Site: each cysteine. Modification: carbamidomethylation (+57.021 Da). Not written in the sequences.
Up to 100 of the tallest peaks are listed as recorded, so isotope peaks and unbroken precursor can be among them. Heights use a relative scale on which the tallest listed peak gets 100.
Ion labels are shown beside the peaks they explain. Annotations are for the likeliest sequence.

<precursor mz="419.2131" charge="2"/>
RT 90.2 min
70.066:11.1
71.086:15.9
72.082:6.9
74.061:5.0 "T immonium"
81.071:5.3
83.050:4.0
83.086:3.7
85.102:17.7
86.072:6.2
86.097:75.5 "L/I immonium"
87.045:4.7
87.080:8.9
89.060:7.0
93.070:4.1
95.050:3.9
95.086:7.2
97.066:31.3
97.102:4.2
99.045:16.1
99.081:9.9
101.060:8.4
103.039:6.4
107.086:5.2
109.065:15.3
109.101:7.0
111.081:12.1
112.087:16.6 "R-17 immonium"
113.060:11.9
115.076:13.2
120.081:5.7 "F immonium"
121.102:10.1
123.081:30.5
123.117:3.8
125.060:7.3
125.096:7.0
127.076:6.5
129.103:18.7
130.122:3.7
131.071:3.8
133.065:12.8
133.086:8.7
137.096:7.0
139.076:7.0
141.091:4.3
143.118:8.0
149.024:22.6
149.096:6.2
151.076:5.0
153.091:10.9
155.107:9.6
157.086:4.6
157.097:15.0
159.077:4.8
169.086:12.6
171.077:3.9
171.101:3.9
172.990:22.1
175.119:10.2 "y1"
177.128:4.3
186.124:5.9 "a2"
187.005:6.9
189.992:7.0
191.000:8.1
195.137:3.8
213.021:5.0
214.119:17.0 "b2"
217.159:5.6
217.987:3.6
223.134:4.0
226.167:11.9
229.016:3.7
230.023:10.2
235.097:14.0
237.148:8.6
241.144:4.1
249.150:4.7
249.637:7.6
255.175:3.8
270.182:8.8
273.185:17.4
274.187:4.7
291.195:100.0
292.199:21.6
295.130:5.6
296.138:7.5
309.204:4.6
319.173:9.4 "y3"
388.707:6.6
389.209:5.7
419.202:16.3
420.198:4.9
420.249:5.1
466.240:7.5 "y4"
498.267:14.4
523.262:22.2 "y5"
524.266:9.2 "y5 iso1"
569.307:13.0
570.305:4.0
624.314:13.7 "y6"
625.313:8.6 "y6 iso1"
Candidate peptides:
1) (carb)-GLTGFGSR | moderate, 65%
2) something unlisted | very weak, 35%
Observed mass: 836.412 Da

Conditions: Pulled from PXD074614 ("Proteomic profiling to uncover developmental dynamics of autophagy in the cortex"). The sample analysed here came from Mus musculus. Experimental condition: material: cortical synaptosomes; genotype: wild type; time: postnatal day 5. Enzyme: trypsin. The instrument used was Q Exactive.